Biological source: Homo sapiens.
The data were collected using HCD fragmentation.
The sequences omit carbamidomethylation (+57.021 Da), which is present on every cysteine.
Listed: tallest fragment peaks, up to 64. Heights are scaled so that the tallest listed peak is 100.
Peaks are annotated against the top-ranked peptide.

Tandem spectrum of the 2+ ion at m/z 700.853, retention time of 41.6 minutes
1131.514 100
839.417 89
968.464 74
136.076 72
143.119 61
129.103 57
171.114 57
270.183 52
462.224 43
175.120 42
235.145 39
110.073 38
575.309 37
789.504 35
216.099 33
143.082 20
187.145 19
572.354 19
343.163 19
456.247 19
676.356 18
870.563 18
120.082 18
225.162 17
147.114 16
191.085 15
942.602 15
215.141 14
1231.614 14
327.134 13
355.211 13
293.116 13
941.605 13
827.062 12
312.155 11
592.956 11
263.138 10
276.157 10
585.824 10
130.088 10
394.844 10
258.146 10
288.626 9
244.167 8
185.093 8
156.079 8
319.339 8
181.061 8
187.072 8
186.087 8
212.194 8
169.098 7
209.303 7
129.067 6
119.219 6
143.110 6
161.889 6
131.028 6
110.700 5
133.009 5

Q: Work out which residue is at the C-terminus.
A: K, that is, lysine.

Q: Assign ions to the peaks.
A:
  147.114 y1 +K
  276.157 y2 +E
  462.224 y4 +GE
  575.309 y5 +L
  676.356 y6 +T
  839.417 y7 +Y
  968.464 y8 +E
  171.114 b2 +GL
  270.183 b3 +V
  129.103 y1-18
  130.088 y1-17
  258.146 y2-18
  143.119 a2
  187.072 internal GE
  187.145 internal TL-28
  215.141 internal TL
  293.116 internal YE
  136.076 Imm-Y

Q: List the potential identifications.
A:
1. GLVYEYTLGEEK	99%

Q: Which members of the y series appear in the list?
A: y1, y2, y4, y5, y6, y7 and y8.

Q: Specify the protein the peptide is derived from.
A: T-complex protein 1 subunit zeta (CCT6A, P40227), residues 348 to 359; the same sequence is also encoded elsewhere (other genes: 1).

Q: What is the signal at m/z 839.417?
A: The peak at m/z 839.417 comes from y7, that is, the last 7 residues (YTLGEEK), charge 1+.